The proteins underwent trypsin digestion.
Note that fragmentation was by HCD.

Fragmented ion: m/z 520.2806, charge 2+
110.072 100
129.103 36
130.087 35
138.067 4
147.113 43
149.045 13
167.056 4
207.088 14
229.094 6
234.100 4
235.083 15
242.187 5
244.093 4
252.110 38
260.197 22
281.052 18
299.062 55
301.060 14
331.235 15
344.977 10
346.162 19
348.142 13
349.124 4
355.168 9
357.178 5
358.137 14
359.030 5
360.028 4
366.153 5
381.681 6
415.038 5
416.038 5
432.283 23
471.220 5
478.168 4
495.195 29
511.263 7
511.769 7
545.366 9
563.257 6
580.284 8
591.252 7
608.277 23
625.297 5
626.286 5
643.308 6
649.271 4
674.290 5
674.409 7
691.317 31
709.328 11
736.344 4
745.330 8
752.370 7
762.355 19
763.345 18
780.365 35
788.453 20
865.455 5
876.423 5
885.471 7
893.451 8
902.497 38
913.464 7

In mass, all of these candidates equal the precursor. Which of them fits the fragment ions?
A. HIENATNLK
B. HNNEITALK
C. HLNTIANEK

Answer: B

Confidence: confident, 99%
Peak labels:
147.113	y1 +K
260.197	y2 +L
331.235	y3 +A
432.283	y4 +T
545.366	y5 +I
674.409	y6 +E
788.453	y7 +N
902.497	y8 +N
252.110	b2 +HN
366.153	b3 +N
495.195	b4 +E
608.277	b5 +I
709.328	b6 +T
355.168	b6^2+
780.365	b7 +A
893.451	b8 +L
129.103	y1-18
130.087	y1-17
242.187	y2-18
885.471	y8-17
234.100	b2-18
235.083	b2-17
348.142	b3-18
349.124	b3-17
478.168	b4-17
591.252	b5-17
691.317	b6-18
346.162	b6-18^2+
762.355	b7-18
763.345	b7-17
381.681	b7-18^2+
876.423	b8-17
580.284	a5
752.370	a7
865.455	a8
511.769	parent-17^2+
229.094	NN internal
244.093	NE internal
357.178	NEI internal
358.137	NNE internal
471.220	NNEI internal
110.072	Imm-H